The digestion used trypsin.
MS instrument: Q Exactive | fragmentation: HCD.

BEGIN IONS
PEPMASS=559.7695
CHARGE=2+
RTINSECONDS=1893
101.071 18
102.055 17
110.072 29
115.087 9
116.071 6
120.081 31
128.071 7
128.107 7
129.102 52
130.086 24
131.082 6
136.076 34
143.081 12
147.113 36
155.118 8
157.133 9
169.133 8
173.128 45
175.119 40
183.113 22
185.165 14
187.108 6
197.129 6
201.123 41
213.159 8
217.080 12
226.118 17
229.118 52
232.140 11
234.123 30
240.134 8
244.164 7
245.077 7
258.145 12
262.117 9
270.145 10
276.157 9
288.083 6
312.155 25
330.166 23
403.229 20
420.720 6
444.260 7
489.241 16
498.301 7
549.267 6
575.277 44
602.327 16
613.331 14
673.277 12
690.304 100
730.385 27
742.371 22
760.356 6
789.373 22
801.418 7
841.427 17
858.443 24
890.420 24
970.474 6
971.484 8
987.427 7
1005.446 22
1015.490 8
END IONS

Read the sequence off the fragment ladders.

Since the precursor at m/z 559.7695 has charge 2+, its neutral mass is 1117.524 Da.

y series read C-terminus first; origin at water plus a proton (19.018):
y1 175.119: +156.101 = R
y3 403.229: +228.110 = a gap, perhaps D + L/I, or E + V, or M + P
y5 575.277: +172.048 = a gap, perhaps D + G
y6 690.304: +115.027 = possibly D
y7 789.373: +99.069 = V
y8 890.420: +101.047 = T
y9 1005.446: +115.026 = D
Between the last y ion and the whole peptide (MH+): 113.09 = L/I

b series, N-terminal residue first, counted from a proton (1.007):
b2 229.118: +228.111 = a gap, perhaps D + L/I, or E + V, or M + P
b3 330.166: +101.048 = T

That gives LDTV[115.027 Da][172.048 Da][228.110 Da]R; these steps do not settle the rest. L is written for L/I.

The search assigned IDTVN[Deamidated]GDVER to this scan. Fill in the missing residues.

- N[Deamidated]: calculated 115.027, observed 115.027
- GD: calculated 172.048, observed 172.048
- VE: calculated 228.111, observed 228.110
The whole peptide comes to 1117.525 Da, against 1117.524 measured.

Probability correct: 0.99
Assigned peaks:
| m/z | ion |
|---|---|
| 102.06 | imm(E) |
| 175.12 | y1 |
| 201.12 | a2 |
| 229.12 | b2 |
| 288.08 | int. N[Deamidated]GD |
| 312.16 | b3-H2O |
| 330.17 | b3 |
| 403.23 | y3 |
| 575.28 | y5 |
| 673.28 | y6-NH3 |
| 690.30 | y6 |
| 789.37 | y7 |
| 890.42 | y8 |
| 987.43 | y9-H2O |
| 1005.45 | y9 |